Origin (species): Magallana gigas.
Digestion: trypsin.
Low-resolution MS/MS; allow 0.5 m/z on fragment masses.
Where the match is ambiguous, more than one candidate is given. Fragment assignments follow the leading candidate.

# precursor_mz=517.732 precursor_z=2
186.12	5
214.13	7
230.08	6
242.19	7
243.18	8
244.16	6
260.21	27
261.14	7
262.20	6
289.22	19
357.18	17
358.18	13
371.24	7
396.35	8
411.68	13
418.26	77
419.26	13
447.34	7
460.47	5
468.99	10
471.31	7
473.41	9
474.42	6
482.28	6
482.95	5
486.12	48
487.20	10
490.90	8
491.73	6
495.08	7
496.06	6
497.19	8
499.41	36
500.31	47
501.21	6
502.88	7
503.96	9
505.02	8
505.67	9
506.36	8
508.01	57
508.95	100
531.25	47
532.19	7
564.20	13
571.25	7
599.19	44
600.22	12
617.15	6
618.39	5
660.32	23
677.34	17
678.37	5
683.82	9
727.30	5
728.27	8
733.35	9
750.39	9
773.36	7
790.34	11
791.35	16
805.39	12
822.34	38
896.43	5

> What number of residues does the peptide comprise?
Residues: 8.

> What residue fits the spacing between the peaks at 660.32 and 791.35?
The spacing comes out at 131.03. That corresponds to methionine (M), residue mass 131.04.

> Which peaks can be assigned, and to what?
289.22 [y2], 357.18 [b3-H2O], 396.35 [y6(2+)], 418.26 [y3], 419.26 [y3 M+1], 486.12 [b4-H2O], 487.20 [b4-H2O M+1], 508.95 [precursor-H2O(2+)], 531.25 [y4], 532.19 [y4 M+1], 599.19 [b5-H2O], 617.15 [b5], 660.32 [y5], 728.27 [b6-H2O], 773.36 [y6-H2O], 791.35 [y6]

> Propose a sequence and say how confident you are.
- ENMEIENR, secure, 98%

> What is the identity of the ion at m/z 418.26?
The peak at m/z 418.26 is assigned to y3, which represents the last 3 residues (ENR), charge 1+.

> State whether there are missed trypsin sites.
Zero missed sites.